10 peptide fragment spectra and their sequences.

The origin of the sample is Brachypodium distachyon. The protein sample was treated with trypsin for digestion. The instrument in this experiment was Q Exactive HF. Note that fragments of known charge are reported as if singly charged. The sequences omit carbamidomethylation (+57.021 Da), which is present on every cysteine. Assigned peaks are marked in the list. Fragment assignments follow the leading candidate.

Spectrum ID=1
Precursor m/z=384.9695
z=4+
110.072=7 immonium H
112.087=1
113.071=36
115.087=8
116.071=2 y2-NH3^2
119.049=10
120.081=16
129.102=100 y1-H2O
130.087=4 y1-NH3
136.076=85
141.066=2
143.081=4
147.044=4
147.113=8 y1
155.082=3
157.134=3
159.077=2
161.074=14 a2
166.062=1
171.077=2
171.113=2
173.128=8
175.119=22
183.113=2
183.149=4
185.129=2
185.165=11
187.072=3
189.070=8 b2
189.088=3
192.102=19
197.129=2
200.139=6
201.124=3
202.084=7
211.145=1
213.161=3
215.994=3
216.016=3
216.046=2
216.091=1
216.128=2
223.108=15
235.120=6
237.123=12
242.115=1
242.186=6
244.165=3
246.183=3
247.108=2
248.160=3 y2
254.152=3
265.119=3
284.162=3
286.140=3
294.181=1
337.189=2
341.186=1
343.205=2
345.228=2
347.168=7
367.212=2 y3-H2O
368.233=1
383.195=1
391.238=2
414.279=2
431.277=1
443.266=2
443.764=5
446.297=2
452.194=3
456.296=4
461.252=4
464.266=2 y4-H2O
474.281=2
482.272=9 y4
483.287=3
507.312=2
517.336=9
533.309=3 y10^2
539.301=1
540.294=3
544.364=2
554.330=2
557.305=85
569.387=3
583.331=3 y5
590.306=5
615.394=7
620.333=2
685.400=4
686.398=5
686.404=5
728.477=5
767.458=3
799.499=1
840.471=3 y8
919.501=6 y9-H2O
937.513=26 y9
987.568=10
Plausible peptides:
* GMVLAKPGSITPHTK, very likely

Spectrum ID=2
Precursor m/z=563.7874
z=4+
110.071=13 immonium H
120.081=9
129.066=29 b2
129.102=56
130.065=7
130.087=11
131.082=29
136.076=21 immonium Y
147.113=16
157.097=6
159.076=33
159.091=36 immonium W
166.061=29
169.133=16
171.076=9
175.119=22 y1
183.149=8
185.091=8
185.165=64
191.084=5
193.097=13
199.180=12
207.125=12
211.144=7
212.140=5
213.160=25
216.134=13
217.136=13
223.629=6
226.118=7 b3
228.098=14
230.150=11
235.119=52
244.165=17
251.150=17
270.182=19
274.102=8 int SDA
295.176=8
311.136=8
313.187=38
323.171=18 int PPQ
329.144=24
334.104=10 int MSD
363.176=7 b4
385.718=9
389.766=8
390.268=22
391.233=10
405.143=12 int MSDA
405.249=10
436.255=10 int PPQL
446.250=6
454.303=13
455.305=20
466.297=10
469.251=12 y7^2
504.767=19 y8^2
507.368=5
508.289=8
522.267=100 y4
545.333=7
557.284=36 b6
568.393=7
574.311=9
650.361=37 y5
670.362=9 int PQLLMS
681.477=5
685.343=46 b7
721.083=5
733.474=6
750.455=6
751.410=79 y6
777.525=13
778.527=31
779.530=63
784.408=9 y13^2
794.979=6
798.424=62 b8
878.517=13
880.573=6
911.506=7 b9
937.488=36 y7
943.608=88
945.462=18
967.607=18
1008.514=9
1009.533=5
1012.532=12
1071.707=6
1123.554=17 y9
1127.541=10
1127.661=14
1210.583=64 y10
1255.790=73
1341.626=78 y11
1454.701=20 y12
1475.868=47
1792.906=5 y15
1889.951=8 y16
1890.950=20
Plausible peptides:
* GAPHPPQLLMSDAWTKPYSR, near certain

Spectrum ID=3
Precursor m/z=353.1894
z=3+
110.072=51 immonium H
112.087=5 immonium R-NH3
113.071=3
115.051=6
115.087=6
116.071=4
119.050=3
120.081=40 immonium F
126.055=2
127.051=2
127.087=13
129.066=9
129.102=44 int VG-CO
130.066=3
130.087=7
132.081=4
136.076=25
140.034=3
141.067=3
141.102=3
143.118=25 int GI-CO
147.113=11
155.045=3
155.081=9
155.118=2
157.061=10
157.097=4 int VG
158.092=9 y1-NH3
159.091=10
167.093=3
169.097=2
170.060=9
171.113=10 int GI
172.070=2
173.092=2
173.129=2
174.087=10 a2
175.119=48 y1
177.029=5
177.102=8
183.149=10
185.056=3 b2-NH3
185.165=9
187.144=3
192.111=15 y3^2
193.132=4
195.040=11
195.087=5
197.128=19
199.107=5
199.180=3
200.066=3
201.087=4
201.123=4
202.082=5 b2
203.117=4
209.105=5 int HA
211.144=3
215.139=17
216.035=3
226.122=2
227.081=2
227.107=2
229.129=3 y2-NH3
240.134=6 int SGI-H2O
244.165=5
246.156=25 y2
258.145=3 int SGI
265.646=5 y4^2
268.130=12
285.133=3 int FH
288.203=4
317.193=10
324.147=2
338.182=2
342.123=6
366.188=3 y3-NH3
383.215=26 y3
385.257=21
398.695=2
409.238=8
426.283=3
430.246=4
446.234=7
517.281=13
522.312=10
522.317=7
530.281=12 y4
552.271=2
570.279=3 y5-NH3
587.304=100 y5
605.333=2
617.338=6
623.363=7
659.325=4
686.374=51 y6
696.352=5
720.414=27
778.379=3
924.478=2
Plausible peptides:
* NSGIVGFHAR, near certain

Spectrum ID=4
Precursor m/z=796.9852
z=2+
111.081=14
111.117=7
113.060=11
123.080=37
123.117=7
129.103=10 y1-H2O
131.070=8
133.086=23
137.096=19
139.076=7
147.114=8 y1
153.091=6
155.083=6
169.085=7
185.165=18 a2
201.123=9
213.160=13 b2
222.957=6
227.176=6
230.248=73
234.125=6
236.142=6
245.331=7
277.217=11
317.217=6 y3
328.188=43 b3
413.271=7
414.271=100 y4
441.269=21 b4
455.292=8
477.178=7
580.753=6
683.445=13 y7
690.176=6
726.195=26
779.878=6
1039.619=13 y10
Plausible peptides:
* IVDILVEQGIVPGIK, near certain

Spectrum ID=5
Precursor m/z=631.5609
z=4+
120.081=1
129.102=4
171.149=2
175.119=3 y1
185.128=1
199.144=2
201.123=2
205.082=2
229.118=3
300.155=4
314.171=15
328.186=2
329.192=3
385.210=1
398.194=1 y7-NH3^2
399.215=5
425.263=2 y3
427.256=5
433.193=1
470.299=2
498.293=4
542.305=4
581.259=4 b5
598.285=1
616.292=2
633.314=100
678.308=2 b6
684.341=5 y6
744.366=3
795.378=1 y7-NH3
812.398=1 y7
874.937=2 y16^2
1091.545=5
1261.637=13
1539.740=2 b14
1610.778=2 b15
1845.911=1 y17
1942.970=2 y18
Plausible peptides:
* (-17.03)-QDKPEPPPEGRLPDATQGSDHLR, very likely

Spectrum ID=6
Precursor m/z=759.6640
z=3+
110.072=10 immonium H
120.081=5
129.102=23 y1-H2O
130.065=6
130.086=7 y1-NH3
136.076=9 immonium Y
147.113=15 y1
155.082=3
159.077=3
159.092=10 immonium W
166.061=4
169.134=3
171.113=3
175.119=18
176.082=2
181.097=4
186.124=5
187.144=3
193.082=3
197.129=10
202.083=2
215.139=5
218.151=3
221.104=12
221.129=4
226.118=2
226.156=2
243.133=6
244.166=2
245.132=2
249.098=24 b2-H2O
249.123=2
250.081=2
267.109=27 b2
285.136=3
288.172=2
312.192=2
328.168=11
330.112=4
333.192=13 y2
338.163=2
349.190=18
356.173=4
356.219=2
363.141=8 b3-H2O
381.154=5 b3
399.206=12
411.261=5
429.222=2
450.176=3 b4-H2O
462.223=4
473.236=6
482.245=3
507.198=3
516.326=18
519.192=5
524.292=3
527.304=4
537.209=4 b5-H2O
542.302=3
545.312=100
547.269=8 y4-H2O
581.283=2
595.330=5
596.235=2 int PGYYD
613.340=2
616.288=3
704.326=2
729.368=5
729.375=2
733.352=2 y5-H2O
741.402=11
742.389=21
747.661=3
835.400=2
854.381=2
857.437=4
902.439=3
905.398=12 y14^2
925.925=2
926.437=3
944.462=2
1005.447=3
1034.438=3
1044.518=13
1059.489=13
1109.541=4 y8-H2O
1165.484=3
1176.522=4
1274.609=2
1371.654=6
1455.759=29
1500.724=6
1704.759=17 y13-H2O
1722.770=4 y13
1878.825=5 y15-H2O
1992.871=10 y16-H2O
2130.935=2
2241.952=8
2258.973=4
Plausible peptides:
* EHNSSPGYYDGRYWTMWK, very likely

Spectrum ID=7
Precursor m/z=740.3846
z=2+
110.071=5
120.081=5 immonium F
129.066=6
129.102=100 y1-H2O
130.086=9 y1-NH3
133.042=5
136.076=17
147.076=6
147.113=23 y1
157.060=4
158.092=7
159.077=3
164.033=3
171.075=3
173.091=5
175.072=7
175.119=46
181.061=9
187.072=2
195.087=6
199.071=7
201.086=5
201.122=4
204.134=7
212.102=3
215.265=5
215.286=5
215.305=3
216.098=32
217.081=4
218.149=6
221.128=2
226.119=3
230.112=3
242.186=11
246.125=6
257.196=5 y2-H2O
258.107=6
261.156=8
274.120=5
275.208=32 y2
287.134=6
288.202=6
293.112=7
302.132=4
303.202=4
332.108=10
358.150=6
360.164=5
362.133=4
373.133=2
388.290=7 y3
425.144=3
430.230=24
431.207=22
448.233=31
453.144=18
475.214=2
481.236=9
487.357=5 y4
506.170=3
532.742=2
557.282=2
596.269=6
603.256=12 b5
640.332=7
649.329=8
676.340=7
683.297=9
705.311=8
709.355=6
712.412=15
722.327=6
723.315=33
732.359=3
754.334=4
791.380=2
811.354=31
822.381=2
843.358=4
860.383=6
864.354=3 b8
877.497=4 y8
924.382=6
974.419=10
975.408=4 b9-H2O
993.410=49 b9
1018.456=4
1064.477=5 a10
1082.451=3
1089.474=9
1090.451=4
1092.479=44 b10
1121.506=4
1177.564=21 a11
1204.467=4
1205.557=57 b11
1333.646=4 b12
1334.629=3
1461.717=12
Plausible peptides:
* AMREDGGFEVIKK, near certain

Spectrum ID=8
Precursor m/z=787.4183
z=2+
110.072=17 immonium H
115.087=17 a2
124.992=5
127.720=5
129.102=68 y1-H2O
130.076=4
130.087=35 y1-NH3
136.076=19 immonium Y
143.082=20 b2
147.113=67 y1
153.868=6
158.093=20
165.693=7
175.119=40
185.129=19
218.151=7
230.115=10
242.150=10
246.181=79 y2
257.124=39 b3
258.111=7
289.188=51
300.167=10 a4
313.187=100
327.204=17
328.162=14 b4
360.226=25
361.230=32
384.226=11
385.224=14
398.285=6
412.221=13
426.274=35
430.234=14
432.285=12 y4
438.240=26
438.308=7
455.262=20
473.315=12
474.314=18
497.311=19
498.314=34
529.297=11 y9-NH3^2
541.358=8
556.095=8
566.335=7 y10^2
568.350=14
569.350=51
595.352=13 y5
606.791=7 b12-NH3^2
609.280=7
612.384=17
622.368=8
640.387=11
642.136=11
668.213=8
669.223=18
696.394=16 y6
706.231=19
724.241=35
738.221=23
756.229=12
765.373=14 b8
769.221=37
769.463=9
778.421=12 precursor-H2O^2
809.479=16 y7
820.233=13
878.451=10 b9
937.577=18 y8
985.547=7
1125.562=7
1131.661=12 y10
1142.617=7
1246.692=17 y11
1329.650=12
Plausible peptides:
* AANADGHKITYSVVK, near certain

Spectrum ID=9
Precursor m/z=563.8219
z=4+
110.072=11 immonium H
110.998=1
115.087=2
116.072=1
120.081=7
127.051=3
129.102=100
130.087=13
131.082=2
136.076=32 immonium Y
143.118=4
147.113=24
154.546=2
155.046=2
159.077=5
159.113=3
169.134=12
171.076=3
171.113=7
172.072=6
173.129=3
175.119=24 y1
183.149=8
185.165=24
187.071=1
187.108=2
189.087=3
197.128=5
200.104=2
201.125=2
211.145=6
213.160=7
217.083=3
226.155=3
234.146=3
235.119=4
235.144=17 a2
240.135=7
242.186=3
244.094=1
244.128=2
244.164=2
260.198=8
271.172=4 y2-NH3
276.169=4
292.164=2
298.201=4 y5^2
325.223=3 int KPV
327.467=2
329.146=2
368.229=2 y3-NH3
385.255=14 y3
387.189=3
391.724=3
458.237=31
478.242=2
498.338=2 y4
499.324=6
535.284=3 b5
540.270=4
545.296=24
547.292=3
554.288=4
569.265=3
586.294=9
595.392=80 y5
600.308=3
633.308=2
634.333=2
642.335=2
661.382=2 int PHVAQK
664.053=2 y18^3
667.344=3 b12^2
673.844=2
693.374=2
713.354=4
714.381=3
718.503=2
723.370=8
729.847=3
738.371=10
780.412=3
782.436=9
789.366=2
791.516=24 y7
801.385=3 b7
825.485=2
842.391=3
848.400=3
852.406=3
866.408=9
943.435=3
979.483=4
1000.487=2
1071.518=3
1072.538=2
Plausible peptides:
* VYKGSEHPHVAQKPVPLPIR, very likely

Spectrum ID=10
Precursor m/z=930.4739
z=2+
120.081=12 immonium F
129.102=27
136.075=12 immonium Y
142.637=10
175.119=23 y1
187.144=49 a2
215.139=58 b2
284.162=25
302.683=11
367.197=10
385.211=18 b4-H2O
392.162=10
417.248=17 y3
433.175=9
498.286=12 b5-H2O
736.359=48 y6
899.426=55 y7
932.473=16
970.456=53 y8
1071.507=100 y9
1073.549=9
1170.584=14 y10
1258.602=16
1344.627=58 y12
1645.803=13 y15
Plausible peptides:
* TLTSLSSVTAYGFDLER, near certain